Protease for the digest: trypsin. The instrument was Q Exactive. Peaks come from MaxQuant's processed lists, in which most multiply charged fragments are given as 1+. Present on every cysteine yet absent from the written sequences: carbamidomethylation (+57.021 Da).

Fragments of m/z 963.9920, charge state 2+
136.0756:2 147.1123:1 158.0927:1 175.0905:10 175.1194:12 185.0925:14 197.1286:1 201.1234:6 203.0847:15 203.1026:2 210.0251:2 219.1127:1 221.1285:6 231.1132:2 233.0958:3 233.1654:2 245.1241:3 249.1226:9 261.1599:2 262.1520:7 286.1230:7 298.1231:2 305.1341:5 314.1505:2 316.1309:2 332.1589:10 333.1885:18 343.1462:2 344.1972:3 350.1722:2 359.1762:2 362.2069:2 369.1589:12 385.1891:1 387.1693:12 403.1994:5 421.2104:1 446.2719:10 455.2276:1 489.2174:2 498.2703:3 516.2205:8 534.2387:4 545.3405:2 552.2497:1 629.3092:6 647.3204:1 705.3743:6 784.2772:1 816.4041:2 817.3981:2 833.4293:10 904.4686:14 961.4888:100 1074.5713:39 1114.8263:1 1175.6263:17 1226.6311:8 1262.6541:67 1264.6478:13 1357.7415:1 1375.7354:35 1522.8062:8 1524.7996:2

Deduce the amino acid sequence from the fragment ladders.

The neutral mass is 1925.969 Da for the 2+ precursor at m/z 963.9920.

y series, read from the C-terminus, starting from water plus a proton (19.018):
y1 175.1194: +156.1016 = R
y2 262.1520: +87.0326 = S
y3 333.1885: +71.0365 = A
y4 446.2719: +113.0834 = L/I
y5 545.3405: +99.0686 = V
y6 705.3743: +160.0338 = C(+57.02)
y7 833.4293: +128.0550 = Q
y8 904.4686: +71.0393 = A
y9 961.4888: +57.0202 = G
y10 1074.5713: +113.0825 = L/I
y11 1175.6263: +101.0550 = T
y12 1262.6541: +87.0278 = S
y13 1375.7354: +113.0813 = L/I
y14 1522.8062: +147.0708 = F
MH+ - last y ion: 404.17 = a gap of unknown composition

b series, N-terminal residue first, counted from a proton (1.007):
b2 203.0847: +202.0774 = a gap (could be A + M, or D + S, or T + T, in either order)
b(n) 552.2497: +349.1650 = a gap of unknown composition

Between the cleavages of b 203.0847 and y 1522.8062, by the precursor mass: 202.09 = a gap (could be A + M, or T + T, in either order)

From these steps alone: {202.0774}{202.09}FLSTLGAQCVLASR. Leu and Ile weigh the same, so both are written L.

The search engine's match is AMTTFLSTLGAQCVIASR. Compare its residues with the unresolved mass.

202.0774 Da is AM, whose residues add up to 202.078.
202.09 Da is TT, whose residues add up to 202.095.
The peptide's calculated mass is 1925.970 Da.

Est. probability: 99%
Fragment ions:
158.0927  y1-NH3
175.0905  a2
175.1194  y1
185.0925  internal-TT-H2O
201.1234  internal-LS
203.0847  b2
203.1026  internal-TT
221.1285  internal-TF-CO
231.1132  internal-TF-H2O
233.0958  internal-MT
233.1654  internal-FL-CO
245.1241  y2-NH3
249.1226  internal-TF
261.1599  internal-FL
262.1520  y2
286.1230  b3-H2O
332.1589  internal-TTF-H2O
333.1885  y3
344.1972  internal-TFL-H2O
350.1722  internal-TTF
362.2069  internal-TFL
387.1693  b4-H2O
446.2719  y4
534.2387  b5-H2O
545.3405  y5
552.2497  b5
647.3204  b6-H2O
705.3743  y6
816.4041  y7-NH3
833.4293  y7
904.4686  y8
961.4888  y9
1074.5713  y10
1175.6263  y11
1262.6541  y12
1375.7354  y13
1522.8062  y14